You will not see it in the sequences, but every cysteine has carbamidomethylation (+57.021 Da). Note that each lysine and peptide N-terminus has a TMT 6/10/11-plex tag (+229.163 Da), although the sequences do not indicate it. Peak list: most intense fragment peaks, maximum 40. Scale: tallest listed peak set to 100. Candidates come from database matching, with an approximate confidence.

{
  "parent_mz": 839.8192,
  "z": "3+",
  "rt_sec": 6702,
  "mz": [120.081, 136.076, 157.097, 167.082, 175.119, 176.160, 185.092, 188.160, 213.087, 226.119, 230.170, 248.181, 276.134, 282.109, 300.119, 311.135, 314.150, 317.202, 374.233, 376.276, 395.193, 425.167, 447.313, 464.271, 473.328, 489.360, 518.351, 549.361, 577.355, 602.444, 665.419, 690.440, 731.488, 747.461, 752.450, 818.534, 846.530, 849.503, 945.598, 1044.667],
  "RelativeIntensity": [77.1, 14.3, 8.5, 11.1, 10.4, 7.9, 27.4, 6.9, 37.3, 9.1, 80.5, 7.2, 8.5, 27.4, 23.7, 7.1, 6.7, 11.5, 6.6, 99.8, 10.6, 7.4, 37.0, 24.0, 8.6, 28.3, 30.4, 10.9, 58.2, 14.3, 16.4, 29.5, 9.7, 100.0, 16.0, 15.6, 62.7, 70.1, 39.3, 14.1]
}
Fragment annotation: 120.081 -> imm F | 157.097 -> GV internal | 167.082 -> PS-H2O internal | 185.092 -> PS internal | 213.087 -> PD internal | 230.170 -> cleaved tag | 282.109 -> PDS-H2O internal | 300.119 -> PDS internal | 317.202 -> b1+ | 376.276 -> y1+ | 425.167 -> PDPD internal | 447.313 -> y2+ | 464.271 -> b2+ | 518.351 -> y3+ | 549.361 -> a3+ | 577.355 -> b3+ | 665.419 -> y4+ | 690.440 -> b4+ | 747.461 -> b5+ | 752.450 -> y5+ | 818.534 -> a6+ | 846.530 -> b6+ | 849.503 -> y6+ | 945.598 -> b7+ | 1044.667 -> b8+
ID: SFLIGVVVPDPDSLPSFAAK [high]
Modified residues: only the fixed ones | Chemical formula: C113[13C]8H191N23[15N]2O32 | Calculated mass: 2516.4296 Da | Precursor mass error: +2.4 ppm | Bonds covered: 14 of 19 | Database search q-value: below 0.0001 | Measured neutral mass: 2516.436 Da | Residues the ladder does not order: P9-L14

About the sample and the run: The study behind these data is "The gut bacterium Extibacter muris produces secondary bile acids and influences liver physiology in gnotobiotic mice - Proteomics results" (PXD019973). Species of origin: Mus musculus. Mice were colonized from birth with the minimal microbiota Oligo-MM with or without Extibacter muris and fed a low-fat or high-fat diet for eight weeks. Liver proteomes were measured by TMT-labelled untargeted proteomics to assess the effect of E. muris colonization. Conditions of this sample: material: liver. The proteins had been digested by trypsin. Instrument used: Q Exactive HF.